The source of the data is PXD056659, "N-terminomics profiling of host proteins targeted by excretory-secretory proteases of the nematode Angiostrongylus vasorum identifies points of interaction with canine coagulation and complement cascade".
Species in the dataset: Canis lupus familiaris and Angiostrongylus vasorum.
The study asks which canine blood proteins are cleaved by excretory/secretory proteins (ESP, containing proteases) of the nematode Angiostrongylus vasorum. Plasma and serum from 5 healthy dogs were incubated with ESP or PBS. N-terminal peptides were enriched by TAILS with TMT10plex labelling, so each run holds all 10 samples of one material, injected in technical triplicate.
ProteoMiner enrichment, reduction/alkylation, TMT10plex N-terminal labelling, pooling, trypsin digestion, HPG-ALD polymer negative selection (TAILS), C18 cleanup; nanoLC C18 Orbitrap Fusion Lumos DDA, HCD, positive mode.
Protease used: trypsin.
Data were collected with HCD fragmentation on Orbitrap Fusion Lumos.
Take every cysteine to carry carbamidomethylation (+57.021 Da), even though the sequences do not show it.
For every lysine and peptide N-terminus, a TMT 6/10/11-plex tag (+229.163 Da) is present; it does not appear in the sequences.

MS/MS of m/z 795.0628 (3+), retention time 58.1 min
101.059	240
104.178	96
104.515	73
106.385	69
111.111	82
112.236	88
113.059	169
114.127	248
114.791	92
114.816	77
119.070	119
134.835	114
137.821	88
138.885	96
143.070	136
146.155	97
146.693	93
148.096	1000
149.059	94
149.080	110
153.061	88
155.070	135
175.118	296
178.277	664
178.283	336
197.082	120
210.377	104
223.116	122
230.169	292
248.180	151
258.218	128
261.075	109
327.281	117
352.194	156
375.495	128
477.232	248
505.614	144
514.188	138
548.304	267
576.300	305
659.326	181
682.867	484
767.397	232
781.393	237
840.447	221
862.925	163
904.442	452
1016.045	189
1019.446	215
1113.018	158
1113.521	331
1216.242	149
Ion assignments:
175.118,y1 +R
659.326,y5
682.867,y9²⁺
904.442,y13²⁺
477.232,b2 +SC
576.300,b3 +V
1019.446,b7
781.393,b10²⁺ +GKQ
862.925,b11²⁺ +Y
548.304,a3
230.169,cleaved tag
Best match: SCVPCADGKQYPNLCR
Estimated probability: 75%
Other contenders: something unlisted (25%)
Precursor neutral mass: 2382.167 Da